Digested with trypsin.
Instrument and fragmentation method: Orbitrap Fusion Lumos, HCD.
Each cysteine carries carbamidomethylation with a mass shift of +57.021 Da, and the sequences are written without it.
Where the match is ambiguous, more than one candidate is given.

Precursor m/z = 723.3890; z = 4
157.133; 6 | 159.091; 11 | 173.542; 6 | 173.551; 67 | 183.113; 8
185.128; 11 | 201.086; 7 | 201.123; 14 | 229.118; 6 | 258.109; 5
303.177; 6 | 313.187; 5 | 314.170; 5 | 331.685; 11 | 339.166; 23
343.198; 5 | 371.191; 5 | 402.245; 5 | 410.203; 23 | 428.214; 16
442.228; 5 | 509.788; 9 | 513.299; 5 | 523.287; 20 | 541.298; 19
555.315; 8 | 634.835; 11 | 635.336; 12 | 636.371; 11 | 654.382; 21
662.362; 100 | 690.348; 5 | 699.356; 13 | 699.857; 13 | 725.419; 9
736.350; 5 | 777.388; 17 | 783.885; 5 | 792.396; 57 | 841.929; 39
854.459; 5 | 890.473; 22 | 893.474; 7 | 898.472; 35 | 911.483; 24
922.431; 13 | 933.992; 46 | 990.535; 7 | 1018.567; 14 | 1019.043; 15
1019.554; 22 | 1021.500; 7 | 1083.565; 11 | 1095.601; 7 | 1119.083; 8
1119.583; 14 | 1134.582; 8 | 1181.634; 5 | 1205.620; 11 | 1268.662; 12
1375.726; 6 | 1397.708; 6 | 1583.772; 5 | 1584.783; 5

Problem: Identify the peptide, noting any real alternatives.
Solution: EVQALIAEGIALVWESYKLDPYVQR [secure, 99%]

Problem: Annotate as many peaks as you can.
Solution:
  157.133 internal AL-CO
  159.091 immonium W
  185.128 internal AL
  201.086 internal AE
  201.123 a2
  229.118 b2
  258.109 internal AEG
  303.177 y2
  313.187 internal QAL
  314.170 internal IAE
  331.685 y5^2+
  339.166 b3-H2O
  371.191 internal IAEG
  402.245 y3
  410.203 b4-H2O
  428.214 b4
  509.788 y8^2+
  513.299 a5
  523.287 b5-H2O
  541.298 b5
  634.835 y10^2+
  635.336 y10^2+ isotope
  636.371 b6-H2O
  654.382 b6
  662.362 y5
  690.348 y11-H2O^2+
  699.356 y11^2+
  699.857 y11^2+ isotope
  725.419 b7
  777.388 y6
  783.885 y12-NH3^2+
  792.396 y12^2+
  841.929 y13^2+
  854.459 b8
  890.473 y7
  893.474 b9-H2O
  898.472 y14^2+
  911.483 b9
  933.992 y15^2+
  990.535 y16^2+
  1018.567 y8
  1019.043 y17^2+
  1083.565 y18^2+
  1095.601 b11
  1119.083 y19^2+
  1119.583 y19^2+ isotope
  1181.634 y9
  1268.662 y10
  1397.708 y11
  1583.772 y12
  1584.783 y12 isotope

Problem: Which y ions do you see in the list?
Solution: y2, y3, y5, y6, y7, y8, y9, y10, y11, y12, y13, y14, y15, y16, y17, y18 and y19.

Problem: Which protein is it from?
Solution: Cytoplasmic dynein 1 heavy chain 1 (Dync1h1, Q9JHU4), residues 809 to 833.